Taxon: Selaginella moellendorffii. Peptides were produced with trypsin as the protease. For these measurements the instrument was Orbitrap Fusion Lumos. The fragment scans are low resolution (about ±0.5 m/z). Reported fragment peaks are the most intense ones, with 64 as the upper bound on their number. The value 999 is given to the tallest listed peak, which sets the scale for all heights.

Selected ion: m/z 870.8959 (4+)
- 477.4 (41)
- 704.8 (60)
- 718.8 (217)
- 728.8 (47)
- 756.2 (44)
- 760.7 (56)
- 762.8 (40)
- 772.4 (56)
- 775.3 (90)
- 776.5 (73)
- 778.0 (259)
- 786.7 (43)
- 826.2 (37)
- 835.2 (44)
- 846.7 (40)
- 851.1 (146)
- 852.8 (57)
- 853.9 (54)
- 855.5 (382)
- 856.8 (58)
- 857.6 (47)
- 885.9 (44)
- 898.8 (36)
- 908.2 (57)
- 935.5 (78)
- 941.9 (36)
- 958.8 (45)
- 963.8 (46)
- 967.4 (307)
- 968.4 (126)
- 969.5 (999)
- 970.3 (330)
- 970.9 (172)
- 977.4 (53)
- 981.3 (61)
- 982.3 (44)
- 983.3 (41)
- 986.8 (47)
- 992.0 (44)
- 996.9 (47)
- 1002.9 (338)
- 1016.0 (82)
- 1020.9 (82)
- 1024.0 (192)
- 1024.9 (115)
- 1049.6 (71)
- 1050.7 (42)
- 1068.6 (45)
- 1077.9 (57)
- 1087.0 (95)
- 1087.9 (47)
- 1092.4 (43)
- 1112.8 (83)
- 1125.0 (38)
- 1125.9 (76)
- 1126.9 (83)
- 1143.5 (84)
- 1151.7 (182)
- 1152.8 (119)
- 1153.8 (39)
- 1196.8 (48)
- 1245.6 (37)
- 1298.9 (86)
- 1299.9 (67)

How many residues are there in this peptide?
Its length is 29 residues.

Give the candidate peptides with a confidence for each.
{"(-17.03)-QLDHPADLYDFHIYTSASNLFNM(+15.99)NHQFDK": "99%"}

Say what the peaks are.
y7 935.5 | y8 1049.6 | y9 1196.8 | y14^2 835.2 | y17^2 1024.0 | y18^2 1092.4 | b4 477.4 | b7 760.7 | b10 1151.7 | b11 1298.9 | b13^2 775.3 | b20^2 1143.5 | b8-H2O 855.5 | b18-H2O^2 1020.9 | y8 13C 1050.7 | b10 13C 1152.8 | b11 13C 1299.9

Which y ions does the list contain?
y7, y8, y9, y14, y17 and y18.

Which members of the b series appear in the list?
b4, b7, b10, b11, b13 and b20.

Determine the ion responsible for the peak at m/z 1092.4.
For m/z 1092.4, the assignment is y18^2: the last 18 residues (HIYTSASNLFNMNHQFDK), charge 2+.

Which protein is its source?
non-reducing end alpha-L-arabinofuranosidase (SELMODRAFT_267967, D8RYZ7), residues 403 to 431; it is shared, with other genes numbering 1.